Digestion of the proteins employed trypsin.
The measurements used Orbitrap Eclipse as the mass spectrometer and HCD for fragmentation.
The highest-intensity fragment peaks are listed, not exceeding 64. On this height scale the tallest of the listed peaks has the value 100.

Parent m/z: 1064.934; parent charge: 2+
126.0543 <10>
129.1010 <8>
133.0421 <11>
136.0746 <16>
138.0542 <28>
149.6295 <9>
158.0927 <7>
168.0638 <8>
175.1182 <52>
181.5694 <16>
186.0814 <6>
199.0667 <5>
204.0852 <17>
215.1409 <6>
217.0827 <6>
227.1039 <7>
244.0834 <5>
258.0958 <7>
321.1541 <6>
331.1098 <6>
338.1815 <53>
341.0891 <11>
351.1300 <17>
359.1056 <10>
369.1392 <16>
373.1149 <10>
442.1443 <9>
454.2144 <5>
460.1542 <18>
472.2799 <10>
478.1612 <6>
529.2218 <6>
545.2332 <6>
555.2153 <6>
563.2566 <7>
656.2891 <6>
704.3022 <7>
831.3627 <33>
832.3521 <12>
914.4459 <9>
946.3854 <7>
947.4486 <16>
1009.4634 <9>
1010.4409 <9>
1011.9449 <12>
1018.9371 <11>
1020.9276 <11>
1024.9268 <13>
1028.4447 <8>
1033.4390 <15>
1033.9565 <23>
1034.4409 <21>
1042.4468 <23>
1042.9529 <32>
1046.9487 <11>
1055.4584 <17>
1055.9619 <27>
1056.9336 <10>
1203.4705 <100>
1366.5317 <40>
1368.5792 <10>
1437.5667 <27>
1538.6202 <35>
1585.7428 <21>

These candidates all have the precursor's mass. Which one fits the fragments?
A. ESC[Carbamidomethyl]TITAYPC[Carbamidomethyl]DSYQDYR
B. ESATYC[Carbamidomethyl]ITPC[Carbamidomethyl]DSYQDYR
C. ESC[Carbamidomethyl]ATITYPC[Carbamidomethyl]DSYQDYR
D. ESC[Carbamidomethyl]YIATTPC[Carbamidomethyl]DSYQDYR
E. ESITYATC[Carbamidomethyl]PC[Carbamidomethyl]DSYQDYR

Option A: ESC[Carbamidomethyl]TITAYPC[Carbamidomethyl]DSYQDYR.

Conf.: 99%
Matched peaks: 175.1182 y1, 338.1815 y2, 831.3627 y6, 946.3854 y7, 1203.4705 y9, 1366.5317 y10, 1437.5667 y11, 1538.6202 y12, 217.0827 b2, 478.1612 b4, 158.0927 y1-NH3, 321.1541 y2-NH3, 563.2566 y4-H2O, 359.1056 b3-H2O, 460.1542 b4-H2O, 373.1149 int. PC[Carbamidomethyl]D, 133.0421 immonium C(cam), 136.0746 immonium Y